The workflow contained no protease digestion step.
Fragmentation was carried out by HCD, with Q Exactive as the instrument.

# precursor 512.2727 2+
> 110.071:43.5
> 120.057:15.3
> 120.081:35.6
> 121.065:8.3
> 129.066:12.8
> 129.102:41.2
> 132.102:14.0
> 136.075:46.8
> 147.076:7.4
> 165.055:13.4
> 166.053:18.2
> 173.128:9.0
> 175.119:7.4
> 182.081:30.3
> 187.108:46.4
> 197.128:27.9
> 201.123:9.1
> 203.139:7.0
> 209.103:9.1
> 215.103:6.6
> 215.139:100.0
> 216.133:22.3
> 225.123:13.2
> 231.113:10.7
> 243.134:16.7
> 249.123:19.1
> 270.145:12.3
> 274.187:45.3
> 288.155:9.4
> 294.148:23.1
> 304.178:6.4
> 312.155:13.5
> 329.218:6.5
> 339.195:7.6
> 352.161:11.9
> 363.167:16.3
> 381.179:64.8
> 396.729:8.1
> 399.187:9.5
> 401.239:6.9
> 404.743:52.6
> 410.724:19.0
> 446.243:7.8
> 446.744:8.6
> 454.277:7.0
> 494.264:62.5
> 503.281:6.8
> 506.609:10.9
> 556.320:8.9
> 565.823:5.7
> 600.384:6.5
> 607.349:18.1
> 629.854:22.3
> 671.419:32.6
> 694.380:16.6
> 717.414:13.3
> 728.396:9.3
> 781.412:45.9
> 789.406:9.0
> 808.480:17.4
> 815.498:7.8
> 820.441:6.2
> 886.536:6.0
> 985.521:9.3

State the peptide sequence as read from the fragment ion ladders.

Neutral mass 1022.531 Da (precursor m/z 512.2727, 2+).

The y ladder begins at 19.018 (water plus a proton) and is read from the C-terminus:
y1 166.053: +147.035 = M(+15.99)
y2 294.148: +128.095 = K
y3 381.179: +87.031 = S
y4 494.264: +113.085 = L/I
y5 607.349: +113.085 = L/I
y6 694.380: +87.031 = S
y7 781.412: +87.032 = S
Subtracting the last y ion from MH+: 242.13 = a gap that may be E + L/I, or K + N (this step gives no order)

Sequence with mass gaps: {242.13}SSLLSKM(ox). Read L as L or I.

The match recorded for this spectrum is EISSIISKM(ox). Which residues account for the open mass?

242.13 Da is EI, whose residues add up to 242.127.
Peptide mass: 1022.532 Da (calculated).

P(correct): 99%
Ion assignments: 215.139 a2+, 381.179 y3+, 494.264 y4+, 781.412 y7+, 294.148 y2+, 166.053 y1+, 607.349 y5+, 243.134 b2+, 694.380 y6+, 363.167 y3-H2O+, 312.155 b3-H2O+, 717.414 y7-CH4SO+, 225.123 b2-H2O+, 270.145 int(ISS-H2O), 399.187 b4-H2O+, 288.155 int(ISS), 401.239 int(ISSI), 329.218 int(ISK), 304.178 y5++
Apparently also in the isolation window: DVHARLQAL/2 at m/z 511.79, with 132.102 y1+, 203.139 y2+, 215.103 b2+, 352.161 b3+, 600.384 y5+, 671.419 y6+, 808.480 y7+, 820.441 b7+